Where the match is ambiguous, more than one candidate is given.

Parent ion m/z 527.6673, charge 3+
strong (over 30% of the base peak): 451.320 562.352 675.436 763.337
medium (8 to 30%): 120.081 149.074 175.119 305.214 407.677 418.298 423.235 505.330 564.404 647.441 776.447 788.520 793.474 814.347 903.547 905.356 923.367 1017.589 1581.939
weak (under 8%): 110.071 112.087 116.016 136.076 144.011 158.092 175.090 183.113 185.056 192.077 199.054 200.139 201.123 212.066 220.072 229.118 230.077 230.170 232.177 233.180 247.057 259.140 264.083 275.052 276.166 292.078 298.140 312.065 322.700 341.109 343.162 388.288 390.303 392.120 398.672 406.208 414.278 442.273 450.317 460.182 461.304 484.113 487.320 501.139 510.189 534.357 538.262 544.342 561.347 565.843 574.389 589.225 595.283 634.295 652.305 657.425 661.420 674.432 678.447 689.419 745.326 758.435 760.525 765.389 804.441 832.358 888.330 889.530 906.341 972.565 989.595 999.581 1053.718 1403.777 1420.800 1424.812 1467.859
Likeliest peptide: (+304.21)-LSGLLDNIK(+304.21)
Reliability: 99%
Mods: a TMTpro tag on the N-terminus and a TMTpro tag on K9; Calculated mass: 1579.9794 Da; Matched intensity: 49%; Backbone bonds with an ion: 8 of 8; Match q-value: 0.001; Protein match: Mitochondrial import inner membrane translocase subunit TIM44 (Timm44, O35094); Protein's organism: Rattus norvegicus; Neutral mass: 1579.980 Da
Peak identities:
m/z 451.320: y1
m/z 564.404: y2
m/z 678.447: y3
m/z 793.474: y4
m/z 418.298: b1
m/z 505.330: b2
m/z 562.352: b3
m/z 675.436: b4
m/z 788.520: b5
m/z 903.547: b6
m/z 1017.589: b7
m/z 661.420: y3-17
m/z 776.447: y4-17
m/z 889.530: y5-17
m/z 487.320: b2-18
m/z 544.342: b3-18
m/z 657.425: b4-18
m/z 999.581: b7-18
m/z 390.303: a1
m/z 534.357: a3
m/z 647.441: a4
m/z 760.525: a5
m/z 989.595: a7
m/z 201.123: internal LD-28
m/z 229.118: internal LD
m/z 230.077: internal DN
m/z 343.162: internal LDN
m/z 305.214: intact tag

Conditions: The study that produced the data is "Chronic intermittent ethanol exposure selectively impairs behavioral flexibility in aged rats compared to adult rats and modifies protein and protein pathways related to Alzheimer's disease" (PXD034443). Biological source: Rattus norvegicus. Recorded for this sample: material: hippocampus; time: aged (70 weeks old at start); tmt mix: ethanol gavage and water gavage rats; fraction: 5. Enzyme used for proteolysis: trypsin. Acquisition instrument: Q Exactive HF.